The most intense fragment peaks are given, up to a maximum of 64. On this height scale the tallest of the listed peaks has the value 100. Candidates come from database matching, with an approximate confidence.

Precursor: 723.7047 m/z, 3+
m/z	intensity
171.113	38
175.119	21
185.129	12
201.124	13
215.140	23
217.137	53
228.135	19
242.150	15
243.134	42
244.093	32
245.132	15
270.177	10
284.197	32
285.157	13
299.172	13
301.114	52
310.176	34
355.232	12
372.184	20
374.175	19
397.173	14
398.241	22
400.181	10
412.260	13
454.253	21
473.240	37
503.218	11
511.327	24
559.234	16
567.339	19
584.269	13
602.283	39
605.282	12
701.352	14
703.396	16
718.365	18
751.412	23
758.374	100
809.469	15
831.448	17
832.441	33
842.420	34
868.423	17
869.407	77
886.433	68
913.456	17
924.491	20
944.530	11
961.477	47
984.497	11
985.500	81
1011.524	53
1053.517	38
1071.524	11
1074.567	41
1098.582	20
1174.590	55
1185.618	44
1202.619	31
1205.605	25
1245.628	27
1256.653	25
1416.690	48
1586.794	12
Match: VAIAGVGNC(cam)AASLVQGVEYYK
Assignment confidence: 0.99
Molecular formula: C96H153N25O30S; Calculated monoisotopic mass: 2168.0936 Da; Bonds covered: 16 of 20; Taxon: Streptomyces rimosus; Observed mass: 2168.092 Da
Peak assignments:
171.113	38	b2
175.119	21	?
185.129	12	internal-AI
201.124	13	internal-SL
215.140	23	?
217.137	53	?
228.135	19	internal-VQ
242.150	15	internal-IAG
243.134	42	?
244.093	32	?
245.132	15	?
270.177	10	?
284.197	32	b3
285.157	13	internal-VQG
299.172	13	?
301.114	52	?
310.176	34	y2
355.232	12	b4
372.184	20	?
374.175	19	?
397.173	14	?
398.241	22	internal-LVQG
400.181	10	?
412.260	13	b5
454.253	21	?
473.240	37	y3
503.218	11	?
511.327	24	b6
559.234	16	?
567.339	19	?
584.269	13	y4-H2O
602.283	39	y4
605.282	12	?
701.352	14	y5
703.396	16	?
718.365	18	?
751.412	23	?
758.374	100	y6
809.469	15	?
831.448	17	?
832.441	33	?
842.420	34	b9
868.423	17	y7-H2O
869.407	77	y7-NH3
886.433	68	y7
913.456	17	b10
924.491	20	?
944.530	11	?
961.477	47	?
984.497	11	b11
985.500	81	y8
1011.524	53	?
1053.517	38	b12-H2O
1071.524	11	b12
1074.567	41	?
1098.582	20	y9
1174.590	55	?
1185.618	44	y10
1202.619	31	?
1205.605	25	?
1245.628	27	?
1256.653	25	y11
1416.690	48	?
1586.794	12	?

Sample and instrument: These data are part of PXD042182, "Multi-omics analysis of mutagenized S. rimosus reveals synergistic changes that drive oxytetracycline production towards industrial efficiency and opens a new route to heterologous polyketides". In terms of species, the sample is from Streptomyces rimosus subsp. rimosus. Recorded for this sample: material: cells. The peptides result from digestion with trypsin. Measured on Q Exactive HF. These are deconvoluted peaks, so an ion of higher charge, the precursor included, can appear at its 1+ m/z.